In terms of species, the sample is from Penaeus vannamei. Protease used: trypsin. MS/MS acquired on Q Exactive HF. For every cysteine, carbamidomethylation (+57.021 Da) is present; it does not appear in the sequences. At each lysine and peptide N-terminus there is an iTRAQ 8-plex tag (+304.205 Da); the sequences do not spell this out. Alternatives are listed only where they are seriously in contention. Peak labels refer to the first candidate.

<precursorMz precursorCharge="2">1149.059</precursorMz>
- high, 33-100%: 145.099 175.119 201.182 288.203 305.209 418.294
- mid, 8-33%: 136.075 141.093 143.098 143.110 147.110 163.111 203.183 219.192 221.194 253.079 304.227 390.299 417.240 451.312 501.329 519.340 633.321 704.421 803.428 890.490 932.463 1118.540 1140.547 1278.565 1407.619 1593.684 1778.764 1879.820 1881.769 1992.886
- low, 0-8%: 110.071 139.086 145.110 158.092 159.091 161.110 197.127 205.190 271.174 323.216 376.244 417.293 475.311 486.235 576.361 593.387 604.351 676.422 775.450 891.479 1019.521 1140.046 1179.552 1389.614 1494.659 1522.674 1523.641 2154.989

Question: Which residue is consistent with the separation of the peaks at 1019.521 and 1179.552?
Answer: The gap comes to 160.031. The residue that fits is cysteine (C) with carbamidomethylation, residue mass 160.031.

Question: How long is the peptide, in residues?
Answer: It has 17 residues.

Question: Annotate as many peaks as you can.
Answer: 175.119 = y_1 +R, 288.203 = y_2 +I, 417.240 = y_3 +E, 633.321 = y_5 +SE, 803.428 = y_7 +GL, 932.463 = y_8 +E, 1118.540 = y_9 +W, 1278.565 = y_10 +C, 1407.619 = y_11 +E, 1522.674 = y_12 +D, 1593.684 = y_13 +A, 1778.764 = y_15 +GQ, 1879.820 = y_16 +T, 418.294 = b_1 +I, 519.340 = b_2 +T, 576.361 = b_3 +G, 704.421 = b_4 +Q, 775.450 = b_5 +A, 890.490 = b_6 +D, 1019.521 = b_7 +E, 1179.552 = b_8 +C, 1494.659 = b_10 +WE, 158.092 = y_1-NH3, 271.174 = y_2-NH3, 1389.614 = y_11-H2O, 501.329 = b_2-H2O, 1992.886 = b_15-NH3, 390.299 = a_1, 676.422 = a_4, 1140.046 = precursor-H2O++, 1140.547 = precursor-NH3++, 486.235 = int WEGL, 159.091 = imm. W, 305.209 = whole tag

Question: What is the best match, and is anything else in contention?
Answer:
1. ITGQADECWEGLSEEIR, 99%